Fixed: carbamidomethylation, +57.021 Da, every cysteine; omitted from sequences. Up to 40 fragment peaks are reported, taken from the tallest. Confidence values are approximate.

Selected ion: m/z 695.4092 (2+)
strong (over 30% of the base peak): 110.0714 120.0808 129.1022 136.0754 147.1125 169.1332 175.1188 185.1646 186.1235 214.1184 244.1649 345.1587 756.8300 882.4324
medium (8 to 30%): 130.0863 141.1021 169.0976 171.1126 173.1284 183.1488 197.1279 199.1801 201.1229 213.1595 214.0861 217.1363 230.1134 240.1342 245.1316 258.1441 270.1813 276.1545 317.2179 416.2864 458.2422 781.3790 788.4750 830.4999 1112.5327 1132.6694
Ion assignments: [(147.1125, "y1 +K"), (317.2179, "y3 +GL"), (416.2864, "y4 +V"), (1132.6694, "y10"), (258.1441, "b2 +KE"), (129.1022, "y1-H2O"), (130.0863, "y1-NH3"), (240.1342, "b2-H2O"), (120.0808, "F immonium")]
First choice: KETNIQLFVGLK
Confidence: very likely, 90%
Modifications: none
Molecular formula: C64H108N16O18
Monoisotopic mass: 1388.8028 Da
Error: +0.8 ppm
Matched intensity: 28%
Backbone bonds with an ion: 4 of 11

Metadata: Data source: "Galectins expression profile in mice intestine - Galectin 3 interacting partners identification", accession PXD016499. This sample is of Mus musculus origin. The sample: strain: C57BL/6; material: jejunum enterocytes. Proteins were digested with trypsin. How were the ions fragmented? By HCD.